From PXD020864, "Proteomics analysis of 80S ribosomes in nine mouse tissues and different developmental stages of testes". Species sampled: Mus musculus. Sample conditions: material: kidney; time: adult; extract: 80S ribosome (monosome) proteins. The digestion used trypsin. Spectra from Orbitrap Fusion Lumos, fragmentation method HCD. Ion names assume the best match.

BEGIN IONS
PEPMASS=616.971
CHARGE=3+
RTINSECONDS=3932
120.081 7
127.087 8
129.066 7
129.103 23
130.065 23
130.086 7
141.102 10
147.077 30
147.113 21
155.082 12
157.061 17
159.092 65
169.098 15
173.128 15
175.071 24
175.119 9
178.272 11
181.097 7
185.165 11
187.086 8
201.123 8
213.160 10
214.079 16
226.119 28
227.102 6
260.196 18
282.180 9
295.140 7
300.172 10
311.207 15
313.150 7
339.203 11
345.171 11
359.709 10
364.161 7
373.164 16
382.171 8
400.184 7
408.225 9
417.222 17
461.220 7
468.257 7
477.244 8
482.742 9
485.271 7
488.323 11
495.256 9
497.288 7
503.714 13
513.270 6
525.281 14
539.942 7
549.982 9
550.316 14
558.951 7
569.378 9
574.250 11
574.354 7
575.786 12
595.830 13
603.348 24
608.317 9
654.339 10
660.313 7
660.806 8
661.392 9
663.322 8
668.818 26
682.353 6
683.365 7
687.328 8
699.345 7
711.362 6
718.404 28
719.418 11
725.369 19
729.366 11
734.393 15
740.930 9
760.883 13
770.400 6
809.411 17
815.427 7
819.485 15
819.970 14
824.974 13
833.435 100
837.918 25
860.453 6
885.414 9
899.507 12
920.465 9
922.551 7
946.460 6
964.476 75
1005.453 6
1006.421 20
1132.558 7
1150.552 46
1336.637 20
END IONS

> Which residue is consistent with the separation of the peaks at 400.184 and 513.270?
For a gap of 113.086, the match is leucine or isoleucine (L/I), with residue mass 113.084.

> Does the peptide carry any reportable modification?
Yes (deamidation on N10).

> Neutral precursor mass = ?
With 1.00728 as the proton mass, (m/z − 1.00728) × 3 = 1847.891 Da.

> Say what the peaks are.
y1 (147.113), y2 (260.196), y5 (574.354), y6 (661.392), y7 (718.404), y7(2+) (359.709), y8 (833.435), y8(2+) (417.222), y9 (964.476), y9(2+) (482.742), y10 (1150.552), y10(2+) (575.786), y11 (1336.637), y11(2+) (668.818), y12(2+) (725.369), y13(2+) (760.883), y14(2+) (809.411), y14(3+) (539.942), y15(2+) (837.918), y15(3+) (558.951), b2 (175.071), b5 (400.184), b6 (513.270), b7 (699.345), b8 (885.414), y1-H2O (129.103), y1-NH3 (130.086), y8-H2O (815.427), y9-H2O (946.460), y10-H2O (1132.558), y11-NH3(2+) (660.313), b2-H2O (157.061), b3-H2O (214.079), b5-H2O (382.171), b6-H2O (495.256), a2 (147.077), a6 (485.271), int. GP-CO (127.087), int. PA-CO (141.102), int. GP (155.082), int. PA (169.098), int. GPA (226.119), int. PAL (282.180), int. LW (300.172), int. SGPA (313.150), int. GPAL (339.203), int. WW-CO (345.171), int. WW (373.164), int. PALW (468.257), int. PALWW (654.339), imm W (159.092)

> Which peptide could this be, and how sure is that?
SSGPALWWMN(+0.98)GSGKEIK (0.99)